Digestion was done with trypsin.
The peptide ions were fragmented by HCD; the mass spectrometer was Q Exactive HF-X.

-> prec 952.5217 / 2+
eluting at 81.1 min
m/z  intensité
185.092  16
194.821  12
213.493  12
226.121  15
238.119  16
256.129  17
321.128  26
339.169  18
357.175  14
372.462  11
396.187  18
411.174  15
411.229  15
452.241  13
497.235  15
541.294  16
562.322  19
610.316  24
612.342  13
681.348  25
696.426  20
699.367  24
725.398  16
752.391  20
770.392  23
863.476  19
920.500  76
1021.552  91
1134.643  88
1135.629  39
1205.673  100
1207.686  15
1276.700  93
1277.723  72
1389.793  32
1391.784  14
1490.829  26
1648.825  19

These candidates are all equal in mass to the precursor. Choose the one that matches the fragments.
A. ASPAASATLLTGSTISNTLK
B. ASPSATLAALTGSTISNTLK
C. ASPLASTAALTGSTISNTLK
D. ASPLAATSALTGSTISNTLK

Option B: ASPSATLAALTGSTISNTLK.

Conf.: 99%
Fragment assignments: [(185.09, "int(SP)"), (238.12, "b3-H2O"), (256.13, "b3"), (357.18, "int(PSAT)"), (396.19, "b5-H2O"), (497.24, "b6-H2O"), (541.29, "int(PSATLA)"), (562.32, "y5"), (610.32, "b7-H2O"), (681.35, "b8-H2O"), (699.37, "b8"), (752.39, "b9-H2O"), (770.39, "b9"), (863.48, "y8"), (920.50, "y9"), (1021.55, "y10"), (1134.64, "y11"), (1205.67, "y12"), (1276.70, "y13"), (1389.79, "y14"), (1490.83, "y15")]